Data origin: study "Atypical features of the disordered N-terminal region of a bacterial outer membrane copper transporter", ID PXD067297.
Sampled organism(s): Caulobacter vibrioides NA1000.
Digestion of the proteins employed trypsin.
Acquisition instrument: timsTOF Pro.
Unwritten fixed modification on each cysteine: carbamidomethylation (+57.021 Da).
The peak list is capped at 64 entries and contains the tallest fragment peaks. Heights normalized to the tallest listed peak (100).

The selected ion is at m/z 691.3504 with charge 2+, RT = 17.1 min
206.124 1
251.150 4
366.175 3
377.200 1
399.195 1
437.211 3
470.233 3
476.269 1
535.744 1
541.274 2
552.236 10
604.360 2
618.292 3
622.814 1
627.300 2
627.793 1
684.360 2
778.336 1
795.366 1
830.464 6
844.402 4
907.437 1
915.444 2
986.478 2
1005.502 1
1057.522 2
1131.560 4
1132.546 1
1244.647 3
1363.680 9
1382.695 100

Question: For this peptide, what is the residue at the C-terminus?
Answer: Lysine (K)

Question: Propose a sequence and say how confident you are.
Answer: HLDADPEKVTEK [firm]

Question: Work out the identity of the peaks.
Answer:
- 251.150: b2
- 366.175: b3
- 377.200: y3
- 437.211: b4
- 476.269: y4
- 552.236: b5
- 604.360: y5
- 618.292: b11^2
- 622.814: y11^2
- 778.336: b7
- 830.464: y7
- 1005.502: b9
- 1131.560: y10
- 1244.647: y11

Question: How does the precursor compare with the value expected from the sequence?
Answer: Calculation gives m/z 691.3515, hence an error of -1.6 ppm.